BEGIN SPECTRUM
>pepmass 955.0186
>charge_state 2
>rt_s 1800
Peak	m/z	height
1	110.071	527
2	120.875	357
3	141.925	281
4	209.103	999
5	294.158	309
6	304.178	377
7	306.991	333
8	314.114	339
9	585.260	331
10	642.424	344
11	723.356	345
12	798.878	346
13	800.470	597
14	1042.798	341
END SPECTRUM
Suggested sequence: HAIAM(ox)GIAASAVPSLLQSR
Chance of being right: 0.60
Precursor neutral mass: 1908.023 Da
Peak labels: [(800.470, "y7"), (209.103, "b2"), (304.178, "b3-H2O"), (110.071, "imm H")]

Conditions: Organism(s): Anncaliia algerae. Sample conditions: material: purified polar tubes from germinated spores; extract: total extract: 2.5% SDS with 100 mM DTT. Digestion enzyme: trypsin. These are HCD spectra acquired on Q Exactive HF.